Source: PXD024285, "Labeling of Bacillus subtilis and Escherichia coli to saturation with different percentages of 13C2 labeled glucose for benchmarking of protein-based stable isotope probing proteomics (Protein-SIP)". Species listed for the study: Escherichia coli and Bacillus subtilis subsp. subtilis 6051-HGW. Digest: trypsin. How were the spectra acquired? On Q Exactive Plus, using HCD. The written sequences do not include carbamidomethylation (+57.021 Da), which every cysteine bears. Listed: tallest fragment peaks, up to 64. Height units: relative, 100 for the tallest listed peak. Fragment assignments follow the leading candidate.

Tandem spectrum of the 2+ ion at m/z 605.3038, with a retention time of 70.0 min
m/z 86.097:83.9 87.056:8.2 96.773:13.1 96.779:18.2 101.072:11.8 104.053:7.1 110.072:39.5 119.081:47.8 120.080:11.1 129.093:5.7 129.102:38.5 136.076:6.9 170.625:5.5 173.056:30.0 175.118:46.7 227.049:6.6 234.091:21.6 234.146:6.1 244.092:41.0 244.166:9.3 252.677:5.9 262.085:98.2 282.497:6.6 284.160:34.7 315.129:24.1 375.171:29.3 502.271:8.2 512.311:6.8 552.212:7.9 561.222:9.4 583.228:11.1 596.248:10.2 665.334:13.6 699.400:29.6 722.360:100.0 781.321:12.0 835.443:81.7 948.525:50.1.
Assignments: 175.118 y1 +R, 502.271 y4 +NNV, 665.334 y5 +Y, 722.360 y6 +G, 835.443 y7 +L, 948.525 y8 +I, 262.085 b2 +TC, 375.171 b3 +I, 234.091 a2, 86.097 imm L/I, 87.056 imm N, 136.076 imm Y
Call: TCILGYNNVR
Reliability: 99%
Modifications: only the fixed ones
Elemental formula: C51H84N16O16S
Error: -3.4 ppm
Matched intensity: 55%
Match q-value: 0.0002
Taxon: Escherichia coli